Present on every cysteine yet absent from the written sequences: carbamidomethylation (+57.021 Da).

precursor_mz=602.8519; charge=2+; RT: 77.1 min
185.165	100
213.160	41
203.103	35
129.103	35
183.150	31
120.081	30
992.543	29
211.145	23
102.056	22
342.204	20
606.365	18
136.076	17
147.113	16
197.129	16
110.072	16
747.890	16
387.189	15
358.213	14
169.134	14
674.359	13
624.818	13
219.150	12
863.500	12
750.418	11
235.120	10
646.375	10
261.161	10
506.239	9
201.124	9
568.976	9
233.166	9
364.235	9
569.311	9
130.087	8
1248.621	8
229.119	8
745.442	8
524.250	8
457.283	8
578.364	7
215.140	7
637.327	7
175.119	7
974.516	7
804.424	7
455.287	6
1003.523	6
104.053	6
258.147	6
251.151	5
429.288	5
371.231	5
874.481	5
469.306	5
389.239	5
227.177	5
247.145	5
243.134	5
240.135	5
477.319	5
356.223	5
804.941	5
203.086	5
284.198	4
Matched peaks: 102.056 imm E | 110.072 imm H | 185.165 a2 | 203.103 y2 | 213.160 b2 | 342.204 b3 | 364.235 int. LLH | 387.189 y4 | 455.287 b4 | 469.306 int. ELLL | 477.319 int. LLLH | 506.239 y5-H2O | 524.250 y5 | 637.327 y6 | 750.418 y7 | 863.500 y8 | 992.543 y9
Proposed sequence: LVELLLHPSPS 99%
PTMs: none
Calculated monoisotopic mass: 1203.6863 Da
Error: +2.4 ppm
Bonds covered: 7 of 10
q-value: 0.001
Precursor neutral mass: 1203.689 Da
Order taken from the database: L1-V2, P8-S9, P10-S11

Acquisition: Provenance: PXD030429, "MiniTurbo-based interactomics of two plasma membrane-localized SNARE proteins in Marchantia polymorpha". Organism(s): Marchantia polymorpha. The proteins had been digested by trypsin. How were the spectra acquired? On Q Exactive, using HCD.